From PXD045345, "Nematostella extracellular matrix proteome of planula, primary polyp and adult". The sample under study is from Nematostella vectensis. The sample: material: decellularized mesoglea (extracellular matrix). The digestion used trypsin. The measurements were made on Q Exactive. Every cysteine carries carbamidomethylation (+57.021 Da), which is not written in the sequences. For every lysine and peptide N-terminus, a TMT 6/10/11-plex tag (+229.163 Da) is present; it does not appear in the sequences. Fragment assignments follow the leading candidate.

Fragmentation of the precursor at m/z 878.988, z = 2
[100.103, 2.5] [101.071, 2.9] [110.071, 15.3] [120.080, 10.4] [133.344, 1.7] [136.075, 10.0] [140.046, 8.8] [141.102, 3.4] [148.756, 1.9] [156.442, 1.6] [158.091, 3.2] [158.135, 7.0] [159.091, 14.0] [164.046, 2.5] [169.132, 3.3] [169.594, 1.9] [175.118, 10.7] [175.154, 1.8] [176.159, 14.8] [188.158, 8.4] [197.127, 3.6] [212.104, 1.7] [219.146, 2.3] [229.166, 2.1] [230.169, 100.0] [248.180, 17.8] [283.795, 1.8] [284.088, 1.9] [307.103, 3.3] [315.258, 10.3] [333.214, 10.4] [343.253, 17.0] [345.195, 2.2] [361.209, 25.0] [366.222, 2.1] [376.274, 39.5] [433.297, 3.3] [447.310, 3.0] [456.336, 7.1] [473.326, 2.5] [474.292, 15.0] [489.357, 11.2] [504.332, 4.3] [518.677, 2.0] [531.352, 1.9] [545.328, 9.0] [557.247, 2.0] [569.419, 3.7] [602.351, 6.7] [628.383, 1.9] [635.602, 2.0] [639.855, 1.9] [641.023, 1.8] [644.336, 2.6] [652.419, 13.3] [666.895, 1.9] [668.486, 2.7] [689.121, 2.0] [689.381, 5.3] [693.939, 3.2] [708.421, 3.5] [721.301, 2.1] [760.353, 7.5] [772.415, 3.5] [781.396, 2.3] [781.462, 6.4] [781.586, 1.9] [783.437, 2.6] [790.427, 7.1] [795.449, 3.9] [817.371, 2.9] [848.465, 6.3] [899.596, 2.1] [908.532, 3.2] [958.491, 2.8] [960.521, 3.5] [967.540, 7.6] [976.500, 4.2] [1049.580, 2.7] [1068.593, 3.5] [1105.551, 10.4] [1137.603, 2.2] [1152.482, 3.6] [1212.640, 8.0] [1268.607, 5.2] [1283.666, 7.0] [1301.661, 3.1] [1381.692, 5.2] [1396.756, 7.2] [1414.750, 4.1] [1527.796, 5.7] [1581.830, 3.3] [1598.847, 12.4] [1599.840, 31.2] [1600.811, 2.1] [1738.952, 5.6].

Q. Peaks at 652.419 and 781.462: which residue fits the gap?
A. It works out to 129.043, which fits glutamate (E) (residue mass 129.043).

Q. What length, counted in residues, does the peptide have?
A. Number of residues: 11.

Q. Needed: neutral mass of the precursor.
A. Evaluating 2 × (m/z − 1.00728) gives 1755.961 Da.

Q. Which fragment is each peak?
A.
- 376.274: y1 +K
- 489.357: y2 +L
- 652.419: y3 +Y
- 781.462: y4 +E
- 967.540: y5 +W
- 1068.593: y6 +T
- 1212.640: y8 +GS
- 1283.666: y9 +A
- 1396.756: y10 +L
- 361.209: b1 +M
- 474.292: b2 +L
- 545.328: b3 +A
- 602.351: b4 +G
- 689.381: b5 +S
- 790.427: b6 +T
- 976.500: b7 +W
- 1105.551: b8 +E
- 1268.607: b9 +Y
- 1381.692: b10 +L
- 1137.603: y7-H2O
- 772.415: b6-H2O
- 958.491: b7-H2O
- 333.214: a1
- 136.075: imm(Y)
- 159.091: imm(W)
- 230.169: tag ion

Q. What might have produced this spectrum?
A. MLAGSTWEYLK
Est. probability: 0.99

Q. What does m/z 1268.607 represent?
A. Identity of m/z 1268.607: b9 - the first 9 residues (MLAGSTWEY), charge 1+.